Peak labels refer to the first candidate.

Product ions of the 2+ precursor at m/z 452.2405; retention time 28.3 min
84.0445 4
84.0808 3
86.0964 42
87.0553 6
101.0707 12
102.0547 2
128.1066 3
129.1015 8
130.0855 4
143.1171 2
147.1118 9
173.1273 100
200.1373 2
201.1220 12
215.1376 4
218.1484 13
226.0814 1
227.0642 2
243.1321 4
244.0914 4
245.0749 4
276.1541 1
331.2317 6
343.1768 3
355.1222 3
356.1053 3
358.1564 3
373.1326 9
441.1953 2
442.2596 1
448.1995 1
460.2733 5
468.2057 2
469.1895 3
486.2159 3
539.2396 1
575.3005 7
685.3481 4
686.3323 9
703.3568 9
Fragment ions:
- y1, 147.1118
- y2, 218.1484
- y3, 331.2317
- y4, 460.2733
- y5, 575.3005
- y6, 703.3568
- b2, 201.1220
- b6, 686.3323
- y1-H2O, 129.1015
- y1-NH3, 130.0855
- y2-H2O, 200.1373
- y4-H2O, 442.2596
- y6-H2O, 685.3481
- y6-H2O++, 343.1768
- a2, 173.1273
- internal EI-CO, 215.1376
- internal DE-H2O, 227.0642
- internal EI, 243.1321
- internal QD, 244.0914
- internal DE, 245.0749
- internal QDE-H2O, 355.1222
- internal DEI, 358.1564
- internal QDE, 373.1326
- internal LQDE, 486.2159
- immonium E-H2O, 84.0445
- immonium K-NH3, 84.0808
- immonium L/I, 86.0964
- immonium Q, 101.0707
- immonium E, 102.0547
Best candidate: SLQDEIAK (99%)
Precursor error: -4.9 ppm; Bonds covered: 6 of 7; Protein's organism: Nitrospira moscoviensis; Stretches of unproven order: S1-L2

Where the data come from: The origin of the sample is Nitrospira moscoviensis. Sample details: run type: fraction series; strain: M-1; genome: NZ_CP011801.1; material: cells; medium: NOB mineral salts medium with nitrite; setting: membrane bioreactor, steady state; extract: soluble protein fraction, high pH reversed-phase fractionated; fraction: high pH fraction 1. The sample was digested using trypsin. Instrument for these spectra: Q Exactive.